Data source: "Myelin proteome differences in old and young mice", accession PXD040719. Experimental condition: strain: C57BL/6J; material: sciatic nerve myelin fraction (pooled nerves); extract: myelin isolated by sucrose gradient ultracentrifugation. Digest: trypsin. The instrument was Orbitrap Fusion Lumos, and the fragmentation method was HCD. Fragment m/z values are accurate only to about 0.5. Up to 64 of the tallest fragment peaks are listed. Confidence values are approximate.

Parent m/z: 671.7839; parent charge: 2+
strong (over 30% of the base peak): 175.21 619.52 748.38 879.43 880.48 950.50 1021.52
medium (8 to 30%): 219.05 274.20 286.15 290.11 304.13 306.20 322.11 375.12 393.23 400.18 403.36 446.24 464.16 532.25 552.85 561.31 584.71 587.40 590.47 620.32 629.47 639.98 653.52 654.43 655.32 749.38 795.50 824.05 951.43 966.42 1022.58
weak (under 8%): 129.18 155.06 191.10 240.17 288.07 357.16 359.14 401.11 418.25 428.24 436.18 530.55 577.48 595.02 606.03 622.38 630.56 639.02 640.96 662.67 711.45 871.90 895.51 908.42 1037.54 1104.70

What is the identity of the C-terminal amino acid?
Arginine, symbol R.

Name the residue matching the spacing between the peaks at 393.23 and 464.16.
It works out to 70.93, which fits alanine (A) (residue mass 71.04).

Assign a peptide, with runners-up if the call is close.
SSM(+15.99)AAMESEEVR
Match confidence: 99%

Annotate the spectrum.
* 619.52 = y5 or y11-18^2+
* 879.43 = y7
* 1021.52 = y9
* 950.50 = y8
* 748.38 = y6
* 175.21 = y1
* 1022.58 = y9 13C
* 951.43 = y8 13C
* 322.11 = b3
* 274.20 = y2
* 393.23 = b4
* 464.16 = b5
* 749.38 = y6 13C
* 532.25 = y4
* 403.36 = y3
* 584.71 = y10^2+
* 375.12 = b4-18
* 304.13 = b3-18
* 446.24 = b5-18
* 436.18 = a5

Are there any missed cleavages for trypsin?
None were missed.

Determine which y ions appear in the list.
y1, y2, y3, y4, y6, y7, y8, y9 and y10.

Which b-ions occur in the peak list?
b3, b4 and b5.

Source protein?
Calcium homeostasis modulator protein 5 (Calhm5, Q8R100), residues 161 to 172.